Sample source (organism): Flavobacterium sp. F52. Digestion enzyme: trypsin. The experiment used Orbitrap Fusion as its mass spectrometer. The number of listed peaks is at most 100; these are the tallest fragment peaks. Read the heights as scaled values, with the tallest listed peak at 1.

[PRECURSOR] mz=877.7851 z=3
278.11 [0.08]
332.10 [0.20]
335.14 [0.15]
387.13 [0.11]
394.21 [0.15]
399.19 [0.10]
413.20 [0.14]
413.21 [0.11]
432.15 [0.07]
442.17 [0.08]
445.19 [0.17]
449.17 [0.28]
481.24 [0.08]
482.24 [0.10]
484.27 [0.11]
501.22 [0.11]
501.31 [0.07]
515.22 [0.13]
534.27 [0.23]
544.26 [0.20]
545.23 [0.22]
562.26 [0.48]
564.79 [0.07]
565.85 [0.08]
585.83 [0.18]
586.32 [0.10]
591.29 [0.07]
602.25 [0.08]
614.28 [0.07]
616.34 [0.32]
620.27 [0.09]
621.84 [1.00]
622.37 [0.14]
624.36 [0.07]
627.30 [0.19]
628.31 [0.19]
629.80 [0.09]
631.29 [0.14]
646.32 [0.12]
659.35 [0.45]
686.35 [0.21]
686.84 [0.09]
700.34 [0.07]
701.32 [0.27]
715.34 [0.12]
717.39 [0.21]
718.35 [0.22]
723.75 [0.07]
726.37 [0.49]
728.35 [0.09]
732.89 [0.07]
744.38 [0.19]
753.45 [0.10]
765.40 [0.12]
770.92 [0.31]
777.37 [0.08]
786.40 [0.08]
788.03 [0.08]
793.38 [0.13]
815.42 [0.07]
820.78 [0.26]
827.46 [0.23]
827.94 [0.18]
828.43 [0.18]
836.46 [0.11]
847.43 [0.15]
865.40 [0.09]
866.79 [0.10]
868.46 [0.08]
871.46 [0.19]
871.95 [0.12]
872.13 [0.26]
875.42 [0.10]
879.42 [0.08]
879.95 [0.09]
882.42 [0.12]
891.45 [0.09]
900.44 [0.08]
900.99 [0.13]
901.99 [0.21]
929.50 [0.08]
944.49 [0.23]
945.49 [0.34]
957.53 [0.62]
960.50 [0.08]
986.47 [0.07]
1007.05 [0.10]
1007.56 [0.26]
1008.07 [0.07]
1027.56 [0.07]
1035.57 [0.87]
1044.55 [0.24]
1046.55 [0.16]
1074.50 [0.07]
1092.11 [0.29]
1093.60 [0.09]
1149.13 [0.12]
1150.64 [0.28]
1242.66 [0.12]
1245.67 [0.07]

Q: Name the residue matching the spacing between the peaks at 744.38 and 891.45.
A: The observed gap, 147.07, agrees with the residue mass of phenylalanine (F), 147.07.

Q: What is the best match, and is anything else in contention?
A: SDEIVSIFSGGPSIPVTDLTDVLNR
Probability correct: 99%
Close rivals: none

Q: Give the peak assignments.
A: {"621.84": "y11 2+", "726.37": "b7-H2O", "945.49": "y8", "616.34": "y5", "1150.64": "y22 2+", "1044.55": "y20 2+", "827.46": "y16 2+", "944.49": "y18 2+", "717.39": "y6", "544.26": "b5", "332.10": "b3", "744.38": "b7", "445.19": "b4", "1046.55": "y9", "631.29": "b6", "1242.66": "y11", "891.45": "b8", "501.31": "y4", "564.79": "y10-NH3 2+", "1074.50": "b11-H2O"}